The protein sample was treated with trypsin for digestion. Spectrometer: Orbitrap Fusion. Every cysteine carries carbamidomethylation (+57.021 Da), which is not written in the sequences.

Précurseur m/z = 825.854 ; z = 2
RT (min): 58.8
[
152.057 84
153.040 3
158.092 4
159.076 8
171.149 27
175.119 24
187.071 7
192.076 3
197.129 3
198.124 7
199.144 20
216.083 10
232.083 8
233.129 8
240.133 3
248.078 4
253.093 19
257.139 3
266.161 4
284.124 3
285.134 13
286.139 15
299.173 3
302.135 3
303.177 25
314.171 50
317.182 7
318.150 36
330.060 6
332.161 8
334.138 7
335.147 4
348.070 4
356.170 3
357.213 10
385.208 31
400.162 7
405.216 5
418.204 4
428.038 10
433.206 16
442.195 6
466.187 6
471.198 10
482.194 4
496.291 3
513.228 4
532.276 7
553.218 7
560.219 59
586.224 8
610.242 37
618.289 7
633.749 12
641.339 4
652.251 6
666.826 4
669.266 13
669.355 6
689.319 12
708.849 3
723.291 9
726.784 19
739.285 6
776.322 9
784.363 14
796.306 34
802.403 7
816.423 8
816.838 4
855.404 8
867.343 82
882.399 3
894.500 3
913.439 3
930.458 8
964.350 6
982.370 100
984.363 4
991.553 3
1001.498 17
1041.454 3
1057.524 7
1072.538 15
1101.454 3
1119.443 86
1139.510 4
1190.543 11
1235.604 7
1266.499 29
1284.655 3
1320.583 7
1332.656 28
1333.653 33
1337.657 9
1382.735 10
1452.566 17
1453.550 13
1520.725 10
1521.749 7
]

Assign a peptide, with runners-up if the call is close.
VVDAFHDAGEGSMCR
Est. probability: 0.99

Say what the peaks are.
158.092 y1-NH3
159.076 internal DA-CO
171.149 a2
175.119 y1
187.071 internal DA
199.144 b2
253.093 internal HD
257.139 internal FH-CO
285.134 internal FH
286.139 internal VDA
314.171 b3
334.138 internal DAF
335.147 y2
356.170 internal AFH
357.213 a4
385.208 b4
400.162 internal FHD
433.206 internal VDAF
466.187 y3
471.198 internal DAFH
532.276 b5
553.218 y4
560.219 y10++
610.242 y5
633.749 y11++
669.266 y12++
726.784 y13++
739.285 y6
776.322 y14++
784.363 b7
796.306 y7
816.838 precursor-H2O++
855.404 b8
867.343 y8
964.350 y9-H2O
982.370 y9
1041.454 b10
1266.499 y11
1452.566 y13
Probably mixed in: KSTPYAAQLAAEDAGR/2 at m/z 824.92, with y3 303.177, b3 317.182, y4 418.204, y7 689.319, y8 802.403, y9 930.458, y10 1001.498, y11 1072.538, y12 1235.604, y13 1332.656, y15 1520.725